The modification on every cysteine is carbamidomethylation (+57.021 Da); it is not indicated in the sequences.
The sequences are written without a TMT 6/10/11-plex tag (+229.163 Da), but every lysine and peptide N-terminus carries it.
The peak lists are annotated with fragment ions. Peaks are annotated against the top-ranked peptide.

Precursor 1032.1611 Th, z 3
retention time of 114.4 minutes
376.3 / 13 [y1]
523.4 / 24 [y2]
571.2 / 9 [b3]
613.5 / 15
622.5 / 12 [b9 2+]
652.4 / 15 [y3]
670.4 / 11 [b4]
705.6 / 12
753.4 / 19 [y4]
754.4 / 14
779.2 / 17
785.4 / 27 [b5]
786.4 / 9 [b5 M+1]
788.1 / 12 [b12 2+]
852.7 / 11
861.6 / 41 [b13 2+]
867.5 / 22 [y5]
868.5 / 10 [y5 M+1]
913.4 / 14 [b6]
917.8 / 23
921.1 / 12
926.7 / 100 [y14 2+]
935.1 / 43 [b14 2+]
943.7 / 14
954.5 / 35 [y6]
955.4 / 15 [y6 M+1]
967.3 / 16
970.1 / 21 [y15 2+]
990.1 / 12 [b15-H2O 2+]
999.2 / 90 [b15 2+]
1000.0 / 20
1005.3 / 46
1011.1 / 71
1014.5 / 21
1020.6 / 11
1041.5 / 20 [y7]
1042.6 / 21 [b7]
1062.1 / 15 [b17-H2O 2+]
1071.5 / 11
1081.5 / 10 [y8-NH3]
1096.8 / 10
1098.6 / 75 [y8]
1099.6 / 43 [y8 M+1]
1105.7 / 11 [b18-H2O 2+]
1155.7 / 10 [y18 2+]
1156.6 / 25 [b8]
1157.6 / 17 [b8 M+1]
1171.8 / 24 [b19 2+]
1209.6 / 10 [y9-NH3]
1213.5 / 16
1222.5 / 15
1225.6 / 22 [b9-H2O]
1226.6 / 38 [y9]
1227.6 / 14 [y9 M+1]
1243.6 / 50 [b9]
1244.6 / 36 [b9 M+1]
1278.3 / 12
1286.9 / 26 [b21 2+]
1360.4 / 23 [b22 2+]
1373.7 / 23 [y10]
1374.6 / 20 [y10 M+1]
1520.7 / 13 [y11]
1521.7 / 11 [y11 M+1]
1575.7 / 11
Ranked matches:
#1 FGHVDQENSPSFM[+15.9949]FQGSSNTEFK [0.99]
Molecular formula: C131[13C]8H202N32[15N]2O44S
Calculated monoisotopic mass: 3093.4544 Da
Precursor error: +2.3 ppm
Backbone bonds with an ion: 18 of 22
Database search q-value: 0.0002
Protein: E3 SUMO-protein ligase RanBP2 (RANBP2, P49792)
Residues the ladder does not order: F1-H3, P10-F12

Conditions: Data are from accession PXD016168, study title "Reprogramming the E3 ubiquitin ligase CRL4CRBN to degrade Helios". The origin of the sample is Homo sapiens. The sample was digested using trypsin. Spectra were acquired by CID fragmentation; the instrument was Orbitrap Fusion Lumos. Fragments were measured at unit resolution, so match them within 0.5 m/z.